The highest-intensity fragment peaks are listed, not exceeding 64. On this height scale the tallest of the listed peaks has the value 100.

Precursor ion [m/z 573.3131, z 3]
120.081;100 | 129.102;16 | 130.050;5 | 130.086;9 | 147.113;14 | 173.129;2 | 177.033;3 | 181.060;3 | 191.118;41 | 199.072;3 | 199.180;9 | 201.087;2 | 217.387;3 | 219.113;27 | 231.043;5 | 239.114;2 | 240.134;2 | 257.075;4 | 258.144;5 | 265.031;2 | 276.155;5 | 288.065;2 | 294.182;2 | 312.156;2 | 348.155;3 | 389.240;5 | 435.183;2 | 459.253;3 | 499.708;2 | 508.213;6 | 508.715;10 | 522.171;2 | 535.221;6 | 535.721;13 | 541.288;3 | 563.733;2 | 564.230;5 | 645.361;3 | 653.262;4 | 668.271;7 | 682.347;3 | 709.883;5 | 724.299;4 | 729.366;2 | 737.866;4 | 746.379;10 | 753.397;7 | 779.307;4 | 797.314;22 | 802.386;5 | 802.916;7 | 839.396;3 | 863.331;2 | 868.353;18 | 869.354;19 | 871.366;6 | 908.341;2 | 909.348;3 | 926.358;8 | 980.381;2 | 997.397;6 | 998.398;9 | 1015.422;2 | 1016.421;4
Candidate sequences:
1. LLQQLREKDDANFK (confidence 90%)
PTMs: none
Molecular formula: C75H124N22O24
Precursor error: +0.9 ppm
Matched intensity: 35%
Bonds covered: 6 of 13
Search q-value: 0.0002
Protein match: E3 ubiquitin-protein ligase BRE1B (Rnf40, Q3U319)
Taxon: Mus musculus
Order not shown by the fragments: Q4-D10, A11-N12
Fragment annotation: imm. F = 120.081 | y1-H2O = 129.102 | y1-NH3 = 130.086 | y1 = 147.113 | a2 = 199.180 | y4 2+ = 240.134 | y2 = 294.182 | y11 2+ = 682.347 | y12-NH3 2+ = 737.866 | y12 2+ = 746.379 | y13 2+ = 802.916

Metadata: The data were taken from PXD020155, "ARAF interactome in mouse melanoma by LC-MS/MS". Source organism: Mus musculus. Experimental condition: strain: NRAS-mutated mouse melanoma cells; material: cultured melanoma cells; medium: HAM F-12 with 10% fetal bovine serum; extract: anti-ARAF immunoprecipitation, on-bead tryptic digest. Digestion enzyme: trypsin. Peptides were fragmented with HCD and the spectra were recorded on Q Exactive HF-X.